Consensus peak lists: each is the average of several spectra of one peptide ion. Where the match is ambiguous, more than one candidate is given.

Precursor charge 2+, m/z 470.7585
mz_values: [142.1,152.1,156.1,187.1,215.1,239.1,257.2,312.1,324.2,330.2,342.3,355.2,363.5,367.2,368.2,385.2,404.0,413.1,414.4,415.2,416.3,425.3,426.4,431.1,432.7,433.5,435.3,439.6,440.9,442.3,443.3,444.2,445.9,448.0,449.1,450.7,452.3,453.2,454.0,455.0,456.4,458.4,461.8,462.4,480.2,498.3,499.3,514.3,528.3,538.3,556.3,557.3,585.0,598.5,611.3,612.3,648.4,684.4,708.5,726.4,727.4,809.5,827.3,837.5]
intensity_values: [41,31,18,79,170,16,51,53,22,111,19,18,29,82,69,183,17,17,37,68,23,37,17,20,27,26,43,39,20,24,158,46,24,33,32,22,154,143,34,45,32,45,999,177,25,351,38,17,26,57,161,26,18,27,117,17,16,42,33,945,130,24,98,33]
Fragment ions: 461.8 -> prec-H2O++; 726.4 -> y6; 498.3 -> y4; 385.2 -> y3; 215.1 -> b2; 556.3 -> b5; 443.3 -> b4; 727.4 -> y6 M+1; 611.3 -> y5; 330.2 -> b3; 827.3 -> y7; 367.2 -> y3-H2O; 187.1 -> a2; 538.3 -> b5-H2O; 312.1 -> b3-H2O; 257.2 -> y2; 444.2 -> b4 M+1; 684.4 -> b6; 499.3 -> y4 M+1; 425.3 -> b4-H2O; 557.3 -> b5 M+1; 480.2 -> y4-H2O; 809.5 -> y7-H2O; 156.1 -> y1; 612.3 -> y5 M+1
Peptide call: LTDLLQTH
Estimated confidence: 0.99
Modified residues: none | Molecular formula: C41H69N11O14 | Calculated monoisotopic mass: 939.5025 Da | Intensity explained: 72% | Protein match: Signal recognition particle subunit srp14 (srp14, Q9P372) | Protein's organism: Schizosaccharomyces pombe

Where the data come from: The analysed material came from Schizosaccharomyces pombe. Tandem mass spectra were obtained by CID. Fragment tolerance: 0.5 m/z.